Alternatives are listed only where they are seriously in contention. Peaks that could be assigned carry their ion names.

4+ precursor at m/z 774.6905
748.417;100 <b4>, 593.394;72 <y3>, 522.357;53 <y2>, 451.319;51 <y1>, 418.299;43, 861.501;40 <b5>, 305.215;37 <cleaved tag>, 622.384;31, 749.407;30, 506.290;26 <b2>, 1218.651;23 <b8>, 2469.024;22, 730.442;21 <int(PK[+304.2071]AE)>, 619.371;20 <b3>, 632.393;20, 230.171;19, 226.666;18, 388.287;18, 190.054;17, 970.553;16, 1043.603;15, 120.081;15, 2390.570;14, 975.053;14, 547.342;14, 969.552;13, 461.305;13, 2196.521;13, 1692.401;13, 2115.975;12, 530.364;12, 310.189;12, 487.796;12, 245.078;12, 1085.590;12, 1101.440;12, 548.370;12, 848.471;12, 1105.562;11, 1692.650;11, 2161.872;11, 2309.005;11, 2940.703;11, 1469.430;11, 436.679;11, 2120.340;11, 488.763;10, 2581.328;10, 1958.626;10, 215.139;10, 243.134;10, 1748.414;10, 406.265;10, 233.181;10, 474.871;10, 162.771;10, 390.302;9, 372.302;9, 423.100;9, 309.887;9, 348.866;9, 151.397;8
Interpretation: [+304.2071]-NSLELLEDPK[+304.2071]AEVVDEIAAK[+304.2071] (prob. 0.90)
Modifications: a TMTpro tag on the N-terminus, a TMTpro tag on K10 and a TMTpro tag on K20
Formula: C119[13C]21H234N26[15N]6O44
Mass error: -8.2 ppm
Cleavages seen: 8 of 19
Observed mass: 3094.733 Da
Order not fixed by the main ion series: N1-S2, L6-D8, P9-I17

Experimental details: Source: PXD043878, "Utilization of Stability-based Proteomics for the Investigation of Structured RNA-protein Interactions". This sample is of Homo sapiens origin. LNCaP nuclear lysates treated with RNA ligands; SPROX, TPP or triple helix pulldown; iFASP digestion, TMT 16-plex labelling, offline C18 cleanup; LC-MS/MS on Orbitrap Exploris 480. Experimental condition: strain: LNCaP; material: nuclear lysate. The enzyme used for digestion was trypsin. Acquired on Orbitrap Exploris 480 with HCD.